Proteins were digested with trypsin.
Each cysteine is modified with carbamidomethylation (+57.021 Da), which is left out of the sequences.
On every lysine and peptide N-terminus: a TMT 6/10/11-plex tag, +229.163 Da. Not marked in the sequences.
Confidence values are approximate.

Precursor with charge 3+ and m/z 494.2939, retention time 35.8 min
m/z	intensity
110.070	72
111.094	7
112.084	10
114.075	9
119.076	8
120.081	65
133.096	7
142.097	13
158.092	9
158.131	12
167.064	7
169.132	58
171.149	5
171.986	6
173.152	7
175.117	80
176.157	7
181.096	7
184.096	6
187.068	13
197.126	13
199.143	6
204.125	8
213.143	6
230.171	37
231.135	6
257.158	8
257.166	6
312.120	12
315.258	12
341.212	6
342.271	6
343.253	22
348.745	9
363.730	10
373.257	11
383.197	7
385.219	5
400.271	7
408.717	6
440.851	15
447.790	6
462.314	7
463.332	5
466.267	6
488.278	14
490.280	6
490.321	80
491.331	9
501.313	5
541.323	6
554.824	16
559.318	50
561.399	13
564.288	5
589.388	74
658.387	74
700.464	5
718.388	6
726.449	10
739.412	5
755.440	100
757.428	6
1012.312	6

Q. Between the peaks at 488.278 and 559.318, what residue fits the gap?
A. Gap 71.040: alanine (A), residue mass 71.037.

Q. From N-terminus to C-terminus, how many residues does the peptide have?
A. It contains 11 residues.

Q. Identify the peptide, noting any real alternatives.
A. IFVHPVADVVR
How sure: fairly confident, 90%

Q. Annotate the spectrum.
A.
ion	m/z
y1	175.117
y3	373.257
y4	488.278
y5	559.318
y6	658.387
y7	755.440
b1	343.253
b2	490.321
b3	589.388
b4	726.449
b4 2+	363.730
b8 2+	554.824
y1-NH3	158.092
y2-NH3	257.158
a1	315.258
a3	561.399
internal-VV-CO	171.149
internal-VV	199.143
H immonium	110.070
F immonium	120.081
whole tag	230.171

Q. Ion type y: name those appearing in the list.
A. y1, y3, y4, y5, y6 and y7.

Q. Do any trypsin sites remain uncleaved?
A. None present.

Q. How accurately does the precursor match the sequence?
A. Theoretical m/z = 494.2994, thus error = -11.2 ppm.